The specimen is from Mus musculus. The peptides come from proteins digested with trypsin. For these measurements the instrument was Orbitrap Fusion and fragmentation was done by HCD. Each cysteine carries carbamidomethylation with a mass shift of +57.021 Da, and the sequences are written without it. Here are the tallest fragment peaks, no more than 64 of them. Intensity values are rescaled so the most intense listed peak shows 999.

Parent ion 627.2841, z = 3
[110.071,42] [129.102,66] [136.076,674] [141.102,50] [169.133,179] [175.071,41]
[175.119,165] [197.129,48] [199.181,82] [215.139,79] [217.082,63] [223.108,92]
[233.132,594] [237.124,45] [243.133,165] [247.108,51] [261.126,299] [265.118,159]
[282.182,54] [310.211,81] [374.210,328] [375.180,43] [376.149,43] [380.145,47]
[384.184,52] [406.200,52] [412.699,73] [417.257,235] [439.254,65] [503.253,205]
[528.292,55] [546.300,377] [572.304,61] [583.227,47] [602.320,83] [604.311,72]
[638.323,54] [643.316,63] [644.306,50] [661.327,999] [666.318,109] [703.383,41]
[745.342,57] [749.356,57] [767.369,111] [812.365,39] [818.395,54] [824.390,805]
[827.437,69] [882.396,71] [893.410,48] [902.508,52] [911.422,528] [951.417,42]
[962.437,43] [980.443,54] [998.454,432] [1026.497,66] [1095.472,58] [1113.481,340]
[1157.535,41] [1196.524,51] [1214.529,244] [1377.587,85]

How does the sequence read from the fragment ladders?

The neutral mass is 1878.830 Da for the 3+ precursor at m/z 627.2841.

The y ladder begins at 19.018 (water plus a proton) and is read from the C-terminus:
y1 175.119: +156.101 = R
y ion 417.257: +242.138 = a gap that may be E + L/I, or K + N (this step gives no order)
y ion 546.300: +129.043 = E
y ion 661.327: +115.027 = D
y ion 824.390: +163.063 = Y
y ion 911.422: +87.032 = S
y ion 998.454: +87.032 = S
y ion 1113.481: +115.027 = D
y ion 1214.529: +101.048 = T
y ion 1377.587: +163.058 = Y
From the final y ion to the whole peptide (MH+): 502.25 = unidentified residues

b ladder, read from the N-terminal end, beginning with a proton (1.007):
b2 261.126: +260.119 = a gap that may be L/I + M(+15.99), or P + Y (this step gives no order)
b3 374.210: +113.084 = L/I
b4 503.253: +129.043 = E
b5 666.318: +163.065 = Y
b6 767.369: +101.051 = T
b7 882.396: +115.027 = D

Putting the steps together: [260.119]LEYTDSSYDE[242.138]R. This is not a full sequence. L is written for L/I.

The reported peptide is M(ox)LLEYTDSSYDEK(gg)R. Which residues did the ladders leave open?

The gap of 260.119 is M(ox)L, calculated 260.119.
The gap of 242.138 is K(gg), calculated 242.138.
The peptide's calculated mass is 1878.831 Da.

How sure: confident, 99%
Peak annotations:
Y immonium: 136.076
internal SS: 175.071
y1: 175.119
b2-CH4SO: 197.129
internal LE-CO: 215.139
internal TD: 217.082
a2: 233.132
internal YT-CO: 237.124
internal LE: 243.133
internal YT-H2O: 247.108
b2: 261.126
internal YT: 265.118
b3-CH4SO: 310.211
b3: 374.210
internal YTD: 380.145
internal LEY: 406.200
y5 2+: 412.699
y2: 417.257
b4-CH4SO: 439.254
b4: 503.253
y3-H2O: 528.292
y3: 546.300
b5-CH4SO: 602.320
a5: 638.323
y4-H2O: 643.316
y4-NH3: 644.306
y4: 661.327
b5: 666.318
b6-H2O: 749.356
b6: 767.369
b7-CH4SO: 818.395
y5: 824.390
b7: 882.396
y6-H2O: 893.410
y6: 911.422
b8-H2O: 951.417
y7-H2O: 980.443
y7: 998.454
y8-H2O: 1095.472
y8: 1113.481
y9-H2O: 1196.524
y9: 1214.529
y10: 1377.587